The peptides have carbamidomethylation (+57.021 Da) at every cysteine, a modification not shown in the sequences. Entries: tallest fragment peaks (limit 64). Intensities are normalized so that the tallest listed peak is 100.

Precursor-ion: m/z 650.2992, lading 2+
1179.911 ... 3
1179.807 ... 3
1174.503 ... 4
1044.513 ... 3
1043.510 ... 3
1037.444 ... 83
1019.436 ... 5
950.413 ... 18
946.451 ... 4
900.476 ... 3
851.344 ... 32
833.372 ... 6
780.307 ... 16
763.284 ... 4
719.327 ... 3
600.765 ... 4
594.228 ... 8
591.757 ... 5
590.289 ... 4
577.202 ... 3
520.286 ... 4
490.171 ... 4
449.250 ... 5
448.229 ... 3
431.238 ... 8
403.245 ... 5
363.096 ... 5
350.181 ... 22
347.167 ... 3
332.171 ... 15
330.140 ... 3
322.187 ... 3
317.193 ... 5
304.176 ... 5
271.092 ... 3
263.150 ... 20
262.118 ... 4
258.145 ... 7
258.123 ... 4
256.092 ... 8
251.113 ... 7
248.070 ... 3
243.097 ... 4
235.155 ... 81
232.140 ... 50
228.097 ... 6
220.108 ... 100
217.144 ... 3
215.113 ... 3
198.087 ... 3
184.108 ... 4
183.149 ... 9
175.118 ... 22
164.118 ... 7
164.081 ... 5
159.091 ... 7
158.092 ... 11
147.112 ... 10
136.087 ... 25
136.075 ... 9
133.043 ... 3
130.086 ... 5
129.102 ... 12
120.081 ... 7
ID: (+26)-VHSVAWSCDGR (highly likely)
Mods: an acetaldehyde adduct on the N-terminus; Theoretical neutral mass: 1298.5826 Da; Explained intensity: 61%; Bond coverage: 9 of 10; Taxon: Homo sapiens; Precursor neutral mass: 1298.584 Da
Peak identities: 1037.444 is y9, 235.155 is a2, 232.140 is y2, 851.344 is y7, 350.181 is b3, 175.118 is y1, 263.150 is b2, 950.413 is y8, 780.307 is y6, 332.171 is b3-H2O, 158.092 is y1-NH3, 431.238 is b4-H2O, 594.228 is y5, 159.091 is immonium W, 258.145 is internal SVA, 449.250 is b4, 363.096 is internal SCD, 1019.436 is y9-H2O, 258.123 is internal AW, 1174.503 is y10, 520.286 is b5, 490.171 is y4-NH3, 763.284 is y6-NH3, 330.140 is y3-NH3, 322.187 is a3, 577.202 is y5-NH3, 347.167 is y3, 248.070 is internal SC, 133.043 is immonium C(cam), 215.113 is y2-NH3

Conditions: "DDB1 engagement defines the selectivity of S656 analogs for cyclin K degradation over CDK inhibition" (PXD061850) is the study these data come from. organism=Homo sapiens. The sample: strain: OCI-AML5; material: cells. Enzyme used for proteolysis: trypsin. Acquisition: HCD on Q Exactive HF.